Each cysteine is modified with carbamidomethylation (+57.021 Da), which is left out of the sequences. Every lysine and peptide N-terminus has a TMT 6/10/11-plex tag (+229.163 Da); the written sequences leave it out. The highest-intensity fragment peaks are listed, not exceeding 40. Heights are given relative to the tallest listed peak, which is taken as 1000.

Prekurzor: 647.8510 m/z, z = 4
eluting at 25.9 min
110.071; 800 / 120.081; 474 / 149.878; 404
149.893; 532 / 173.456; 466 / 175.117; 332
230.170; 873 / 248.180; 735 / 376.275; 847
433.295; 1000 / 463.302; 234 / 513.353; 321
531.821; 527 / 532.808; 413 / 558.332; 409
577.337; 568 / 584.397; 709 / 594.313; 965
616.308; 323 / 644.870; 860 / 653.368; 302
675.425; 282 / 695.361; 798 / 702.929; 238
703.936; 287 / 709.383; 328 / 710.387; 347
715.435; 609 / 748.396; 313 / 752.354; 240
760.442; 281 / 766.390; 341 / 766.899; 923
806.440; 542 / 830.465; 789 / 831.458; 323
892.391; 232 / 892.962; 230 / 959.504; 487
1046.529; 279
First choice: WKDVTDVDDHLDDVTK
Posterior probability: 90%
Modifications: only the fixed ones | Molecular formula: C106[13C]12H185N24[15N]3O37 | Mass error: +0.4 ppm | Explained intensity: 22% | Backbone bonds with an ion: 4 of 15 | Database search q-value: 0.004
Identified fragments:
110.071; 800 imm. H / 120.081; 474 ? / 149.878; 404 ?
149.893; 532 ? / 173.456; 466 ? / 175.117; 332 ?
230.170; 873 whole tag / 248.180; 735 ? / 376.275; 847 y1
433.295; 1000 ? / 463.302; 234 ? / 513.353; 321 ?
531.821; 527 ? / 532.808; 413 ? / 558.332; 409 ?
577.337; 568 ? / 584.397; 709 ? / 594.313; 965 ?
616.308; 323 ? / 644.870; 860 ? / 653.368; 302 ?
675.425; 282 ? / 695.361; 798 ? / 702.929; 238 ?
703.936; 287 ? / 709.383; 328 b8++ / 710.387; 347 ?
715.435; 609 ? / 748.396; 313 ? / 752.354; 240 ?
760.442; 281 ? / 766.390; 341 ? / 766.899; 923 b9++
806.440; 542 y5 / 830.465; 789 ? / 831.458; 323 ?
892.391; 232 ? / 892.962; 230 ? / 959.504; 487 ?
1046.529; 279 ?

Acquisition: The origin of the sample is Arabidopsis thaliana. Experimental condition: material: seedling. Enzymatic digestion was performed using trypsin. MS/MS on Q Exactive, fragmentation by HCD.